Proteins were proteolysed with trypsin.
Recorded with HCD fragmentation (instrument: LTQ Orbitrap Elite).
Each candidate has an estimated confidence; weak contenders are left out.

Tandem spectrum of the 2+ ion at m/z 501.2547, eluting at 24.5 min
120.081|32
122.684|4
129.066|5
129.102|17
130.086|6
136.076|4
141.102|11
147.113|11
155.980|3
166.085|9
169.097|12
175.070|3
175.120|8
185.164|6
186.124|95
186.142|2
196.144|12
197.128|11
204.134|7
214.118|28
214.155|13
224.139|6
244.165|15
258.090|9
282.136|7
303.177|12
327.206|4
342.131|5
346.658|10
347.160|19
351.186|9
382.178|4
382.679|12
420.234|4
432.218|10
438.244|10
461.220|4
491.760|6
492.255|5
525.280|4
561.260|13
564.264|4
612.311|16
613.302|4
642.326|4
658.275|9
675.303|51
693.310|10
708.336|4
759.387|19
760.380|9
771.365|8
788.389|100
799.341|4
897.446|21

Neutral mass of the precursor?
1000.495 Da. Working: subtract the proton mass 1.00728 from the m/z, then multiply by 2.

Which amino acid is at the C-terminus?
Residue: arginine (R).

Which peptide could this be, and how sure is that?
1. NVLNEEQR: 0.99

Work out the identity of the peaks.
y6 at 788.389; a2 at 186.124; y5 at 675.303; b2 at 214.118; y4 at 561.260; y2 at 303.177; y3 at 432.218; y5-NH3 at 658.275; y6-NH3 at 771.365; y1 at 175.120; b3 at 327.206